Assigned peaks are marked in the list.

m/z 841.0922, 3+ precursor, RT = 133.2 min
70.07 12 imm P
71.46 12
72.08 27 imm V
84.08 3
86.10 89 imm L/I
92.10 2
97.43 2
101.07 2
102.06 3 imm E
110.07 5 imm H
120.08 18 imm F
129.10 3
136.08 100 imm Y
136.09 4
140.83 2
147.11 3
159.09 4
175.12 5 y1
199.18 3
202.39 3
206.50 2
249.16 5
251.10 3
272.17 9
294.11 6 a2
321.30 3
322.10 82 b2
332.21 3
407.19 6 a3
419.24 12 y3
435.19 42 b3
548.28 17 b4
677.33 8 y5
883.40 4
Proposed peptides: {"[+43.0058]-DYLIEDGTVHLVYGILEEPFR": "40%"}
Neutral mass: 2520.255 Da

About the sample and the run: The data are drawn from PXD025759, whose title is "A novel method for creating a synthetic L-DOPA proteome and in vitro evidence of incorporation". This one is from Homo sapiens. Sample details: strain: SH-SY5Y; material: cell lysate tryptic digest (pooled, untreated cells); treatment: tyrosinase conversion; dose: tyrosinase:peptide 1:1. Proteins were proteolysed with trypsin. MS instrument: Q Exactive.